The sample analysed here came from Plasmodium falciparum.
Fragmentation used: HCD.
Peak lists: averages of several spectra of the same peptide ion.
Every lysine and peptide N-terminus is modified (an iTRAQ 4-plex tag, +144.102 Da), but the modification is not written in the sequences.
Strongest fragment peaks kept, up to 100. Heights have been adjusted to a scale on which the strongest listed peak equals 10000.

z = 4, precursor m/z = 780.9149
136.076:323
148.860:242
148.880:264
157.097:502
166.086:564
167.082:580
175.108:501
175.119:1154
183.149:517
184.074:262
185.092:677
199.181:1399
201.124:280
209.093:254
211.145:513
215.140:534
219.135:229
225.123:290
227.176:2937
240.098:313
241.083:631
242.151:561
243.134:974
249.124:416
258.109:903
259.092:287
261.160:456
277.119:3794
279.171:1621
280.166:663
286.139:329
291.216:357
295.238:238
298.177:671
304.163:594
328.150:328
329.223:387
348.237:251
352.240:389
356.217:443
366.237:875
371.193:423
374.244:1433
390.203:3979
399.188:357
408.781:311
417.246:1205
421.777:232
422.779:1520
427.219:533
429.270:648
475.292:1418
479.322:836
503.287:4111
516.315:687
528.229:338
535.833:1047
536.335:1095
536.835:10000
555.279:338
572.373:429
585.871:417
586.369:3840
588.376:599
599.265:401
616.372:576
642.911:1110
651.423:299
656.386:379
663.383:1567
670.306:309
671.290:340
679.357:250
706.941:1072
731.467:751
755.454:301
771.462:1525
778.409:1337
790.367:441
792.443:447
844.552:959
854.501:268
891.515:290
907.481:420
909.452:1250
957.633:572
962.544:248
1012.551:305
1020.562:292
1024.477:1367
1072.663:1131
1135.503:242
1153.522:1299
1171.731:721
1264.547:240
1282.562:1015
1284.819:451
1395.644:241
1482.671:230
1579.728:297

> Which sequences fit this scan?
* KSNLIIDVLQEPSLEEDMDFVLER - 0.99

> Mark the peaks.
int. PS-CO at 157.097; int. PS-H2O at 167.082; y1 at 175.119; int. PS at 185.092; int. LI-CO at 199.181; int. SL at 201.124; int. LE-CO at 215.140; int. LE-H2O at 225.123; int. LI at 227.176; int. QE-H2O at 240.098; int. EE-H2O at 241.083; int. LQ at 242.151; int. LE at 243.134; int. QE at 258.109; int. EE at 259.092; int. PSL-H2O at 280.166; int. PSL at 298.177; y2 at 304.163; b4++ at 366.237; int. LQE at 371.193; y3 at 417.246; b5++ at 422.779; int. EPSL at 427.219; b6++ at 479.322; y4 at 516.315; b7++ at 536.835; b8++ at 586.369; b9++ at 642.911; y5 at 663.383; int. PSLEED at 671.290; b10++ at 706.941; b4 at 731.467; b11++ at 771.462; y6 at 778.409; y13++ at 790.367; b5 at 844.552; b13-H2O++ at 854.501; y7 at 909.452; b6 at 957.633; y8 at 1024.477; b7 at 1072.663; y9-H2O at 1135.503; y9 at 1153.522; b8 at 1171.731; y10-H2O at 1264.547; y10 at 1282.562; b9 at 1284.819; y11 at 1395.644; y12 at 1482.671; y13 at 1579.728